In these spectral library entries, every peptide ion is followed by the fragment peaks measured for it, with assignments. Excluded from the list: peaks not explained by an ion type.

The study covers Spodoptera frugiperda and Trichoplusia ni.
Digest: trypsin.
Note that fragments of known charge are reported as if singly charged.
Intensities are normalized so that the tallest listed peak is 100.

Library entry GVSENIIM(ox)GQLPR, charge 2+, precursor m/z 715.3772
129.10;28 a2
157.10;13 b2
175.12;8 y1
186.09;2 int. GQ
189.09;3 int. SE-28
199.07;3 int. SE-18
200.14;6 int. NI-28
217.08;15 int. SE
226.12;10 b3-18
227.17;2 int. II
228.13;3 int. NI
244.13;8 b3
255.15;3 y2-17
272.17;37 y2
331.13;19 int. SEN
355.16;3 b4-18
373.17;2 b4
385.26;15 y3
415.73;3 y7^2+
444.21;6 int. SENI
470.19;13 b5-17
487.22;2 b5
570.34;43 y5
600.30;7 b6
653.37;32 y6-64
717.37;54 y6
766.46;77 y7-64
830.46;100 y7
879.54;26 y8-64
943.54;22 y8
993.59;31 y9-64
1057.58;34 y9
1122.62;6 y10-64
1209.67;18 y11-64
1273.66;7 y11
Match confidence: 0.99

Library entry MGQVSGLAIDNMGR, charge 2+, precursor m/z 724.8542
175.12;6 y1
289.14;4 a3
317.13;33 b3
477.22;8 y4
592.26;5 y5
705.33;15 y6
776.38;27 y7
889.46;6 y8
946.47;36 y9
1033.51;100 y10
1132.58;33 y11
Match confidence: 0.99

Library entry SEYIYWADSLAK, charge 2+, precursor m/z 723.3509
136.08;64 immonium Y
147.11;5 y1
189.09;20 a2
217.08;55 b2
249.16;22 int. YI-28
277.15;6 int. YI
380.14;44 b3
418.27;7 y4
604.33;25 y6
790.41;28 y7
953.48;100 y8
1066.55;18 y9
1229.64;8 y10
Match confidence: 0.99

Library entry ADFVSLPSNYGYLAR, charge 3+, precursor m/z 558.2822
120.08;65 immonium F
136.08;48 immonium Y
175.12;9 y1
187.07;15 b2
359.24;34 y3
512.25;11 y9-17^2+
522.30;17 y4
579.33;94 y5
742.39;41 y6
856.43;13 y7
943.47;41 y8
1040.52;100 y9
Match confidence: 0.99

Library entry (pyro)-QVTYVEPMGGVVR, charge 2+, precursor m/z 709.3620
136.08;41 immonium Y
175.12;4 y1
229.12;1 int. VE
235.14;5 int. YV-28
237.12;6 int. TY-28
263.14;2 int. YV
265.12;3 int. TY
274.19;1 y2
294.15;3 b3-18
312.15;13 b3
358.20;1 y7^2+
392.18;1 int. YVE
442.22;1 int. PMGGV
447.22;14 a4
457.21;17 b4-18
475.22;20 b4
487.30;5 y5
541.28;1 int. PMGGVV
546.29;3 a5
574.29;5 b5
618.34;3 y6
698.37;3 y7-17
715.39;100 y7
826.43;8 y8-18
844.44;69 y8
943.50;35 y9
1106.56;2 y10
Match confidence: 0.99

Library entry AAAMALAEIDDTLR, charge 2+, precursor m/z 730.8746
143.08;10 b2
175.09;4 int. AM-28
175.12;7 y1
185.13;2 int. AL
203.08;7 int. AM
214.12;31 b3
243.13;1 int. EI
256.17;1 int. ALA
274.12;11 int. AAM
316.17;1 int. MAL
317.16;5 a4
345.16;15 b4
387.21;3 int. AMAL
388.20;6 a5
389.25;13 y3
416.20;14 b5
445.19;1 int. IDDT
501.28;2 a6
504.28;14 y4
529.28;5 b6
619.31;12 y5
843.42;4 y7-18
861.43;42 y7
932.47;100 y8
1045.55;72 y9
1116.59;63 y10
1247.63;10 y11
1318.66;6 y12
Match confidence: 0.99